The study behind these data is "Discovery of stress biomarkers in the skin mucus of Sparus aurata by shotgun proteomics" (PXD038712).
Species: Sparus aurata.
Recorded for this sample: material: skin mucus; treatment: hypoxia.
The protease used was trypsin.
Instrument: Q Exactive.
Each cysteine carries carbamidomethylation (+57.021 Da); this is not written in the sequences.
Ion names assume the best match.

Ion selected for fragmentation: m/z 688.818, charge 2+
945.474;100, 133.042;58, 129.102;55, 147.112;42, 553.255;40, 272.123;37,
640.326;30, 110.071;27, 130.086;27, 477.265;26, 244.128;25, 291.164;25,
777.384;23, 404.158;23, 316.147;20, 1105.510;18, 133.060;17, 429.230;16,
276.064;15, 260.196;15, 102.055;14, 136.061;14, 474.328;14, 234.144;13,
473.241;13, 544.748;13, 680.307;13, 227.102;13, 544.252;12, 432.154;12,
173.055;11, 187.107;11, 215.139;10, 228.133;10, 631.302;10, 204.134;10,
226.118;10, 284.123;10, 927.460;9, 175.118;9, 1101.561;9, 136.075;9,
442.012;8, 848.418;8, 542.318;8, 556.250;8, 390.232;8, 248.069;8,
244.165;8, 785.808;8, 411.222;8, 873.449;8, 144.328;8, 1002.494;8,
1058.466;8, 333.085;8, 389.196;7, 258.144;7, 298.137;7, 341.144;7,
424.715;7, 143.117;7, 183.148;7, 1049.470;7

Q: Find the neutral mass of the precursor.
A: With 1.00728 as the proton mass, (m/z − 1.00728) × 2 = 1375.621 Da.

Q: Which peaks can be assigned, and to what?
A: 102.055 imm E, 110.071 imm H, 129.102 y1-18, 130.086 y1-17, 133.042 imm C(cam), 136.075 imm Y, 147.112 y1, 248.069 a2, 260.196 y2, 276.064 b2, 631.302 y10^2, 680.307 prec-17^2, 873.449 y7, 1002.494 y8, 1101.561 y9

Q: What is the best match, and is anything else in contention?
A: DCVEAYQNHLK, probability 99%

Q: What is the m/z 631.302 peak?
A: The peak at m/z 631.302 is assigned to y10^2, which represents the last 10 residues (CVEAYQNHLK), charge 2+.

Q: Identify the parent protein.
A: Fibrinogen alpha chain (fga, A0A671UFZ0), residues 488 to 498.

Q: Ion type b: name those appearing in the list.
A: b2.

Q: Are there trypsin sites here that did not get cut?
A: Count: 0.